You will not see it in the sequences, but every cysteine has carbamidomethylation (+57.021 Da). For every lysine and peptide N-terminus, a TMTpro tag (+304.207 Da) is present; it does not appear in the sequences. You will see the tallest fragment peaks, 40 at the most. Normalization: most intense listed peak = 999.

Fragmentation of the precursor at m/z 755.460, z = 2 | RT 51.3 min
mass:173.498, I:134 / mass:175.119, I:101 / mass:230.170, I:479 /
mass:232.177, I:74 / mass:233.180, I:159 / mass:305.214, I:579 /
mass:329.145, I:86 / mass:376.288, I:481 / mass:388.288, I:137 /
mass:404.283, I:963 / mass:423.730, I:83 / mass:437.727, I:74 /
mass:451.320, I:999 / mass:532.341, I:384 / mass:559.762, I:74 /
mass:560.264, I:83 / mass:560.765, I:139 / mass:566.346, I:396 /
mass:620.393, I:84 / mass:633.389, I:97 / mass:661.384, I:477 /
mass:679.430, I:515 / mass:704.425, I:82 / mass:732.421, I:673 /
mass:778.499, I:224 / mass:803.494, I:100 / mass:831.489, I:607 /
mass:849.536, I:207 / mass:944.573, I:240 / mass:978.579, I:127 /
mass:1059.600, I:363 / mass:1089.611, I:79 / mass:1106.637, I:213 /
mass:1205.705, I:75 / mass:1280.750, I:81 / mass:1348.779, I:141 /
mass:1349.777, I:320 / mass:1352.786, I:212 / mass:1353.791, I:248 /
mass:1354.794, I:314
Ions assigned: y1 451.320, y2 566.346, y3 679.430, y4 778.499, y5 849.536, y6 978.579, y7 1106.637, b1 404.283, b2 532.341, b3 661.384, b4 732.421, b5 831.489, b6 944.573, b7 1059.600, y7-17 1089.611, a1 376.288, a3 633.389, a4 704.425, a5 803.494, internal QEA 329.145, cleaved tag 305.214
Best hit: VQEAVLDK
Probability: 0.99
Mods: only the fixed ones
Chemical formula: C55[13C]14H118N12[15N]4O20
Calculated mass: 1508.9059 Da
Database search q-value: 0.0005
From protein: Golgi phosphoprotein 3 (Golph3, Q9ERE4)
Taxon: Rattus norvegicus
Measured neutral mass: 1508.905 Da

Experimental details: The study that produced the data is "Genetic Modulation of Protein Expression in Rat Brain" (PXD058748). The material is from Rattus norvegicus. Recorded for this sample: material: whole brain. Digestion was done with trypsin. Instrument = Orbitrap Fusion; fragmentation = HCD.